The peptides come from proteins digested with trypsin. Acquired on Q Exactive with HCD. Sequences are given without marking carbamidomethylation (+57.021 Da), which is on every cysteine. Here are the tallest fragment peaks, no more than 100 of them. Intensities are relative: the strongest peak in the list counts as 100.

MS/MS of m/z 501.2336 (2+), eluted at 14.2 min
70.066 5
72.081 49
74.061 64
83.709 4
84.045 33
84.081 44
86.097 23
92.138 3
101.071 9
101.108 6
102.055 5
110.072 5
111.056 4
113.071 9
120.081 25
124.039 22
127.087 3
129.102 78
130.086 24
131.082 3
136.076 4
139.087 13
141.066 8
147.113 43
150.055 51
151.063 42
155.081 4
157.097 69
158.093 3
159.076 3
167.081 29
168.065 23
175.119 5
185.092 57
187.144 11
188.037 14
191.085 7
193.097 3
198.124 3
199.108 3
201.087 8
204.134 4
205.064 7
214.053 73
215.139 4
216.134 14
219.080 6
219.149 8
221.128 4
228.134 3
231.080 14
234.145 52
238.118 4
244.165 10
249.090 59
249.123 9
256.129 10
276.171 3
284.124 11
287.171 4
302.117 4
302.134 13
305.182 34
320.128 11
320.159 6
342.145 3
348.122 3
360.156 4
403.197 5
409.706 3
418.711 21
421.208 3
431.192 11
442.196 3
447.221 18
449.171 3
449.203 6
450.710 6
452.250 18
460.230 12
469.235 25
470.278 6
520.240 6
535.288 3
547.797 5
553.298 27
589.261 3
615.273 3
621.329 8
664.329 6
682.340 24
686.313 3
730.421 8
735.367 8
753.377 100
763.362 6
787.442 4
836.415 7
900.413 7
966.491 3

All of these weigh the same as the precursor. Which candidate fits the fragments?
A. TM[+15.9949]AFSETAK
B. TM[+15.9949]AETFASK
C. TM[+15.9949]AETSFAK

B, sequence TM[+15.9949]AETFASK. Matching b and y ions: 7 for A, 12 for B and 10 for C.

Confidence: 0.99
Peaks accounted for:
74.061	a1
84.045	E-H2O immonium
84.081	K-NH3 immonium
101.108	K immonium
102.055	E immonium
120.081	F immonium
129.102	y1-H2O
130.086	y1-NH3
147.113	y1
185.092	b2-CH4SO
216.134	y2-H2O
231.080	b2-H2O
234.145	y2
249.090	b2
256.129	b3-CH4SO
284.124	internal AET-H2O
287.171	y3-H2O
302.117	b3-H2O
302.134	internal AET
305.182	y3
320.128	b3
320.159	internal TFA
348.122	internal M[+15.9949]AE
418.711	y8-CH4SO^2
442.196	y8-NH3^2
449.171	b4
449.203	internal AETF
450.710	y8^2
452.250	y4
469.235	prec-CH4SO^2
535.288	y5-H2O
553.298	y5
664.329	y6-H2O
682.340	y6
735.367	y7-H2O
753.377	y7
836.415	y8-CH4SO
900.413	y8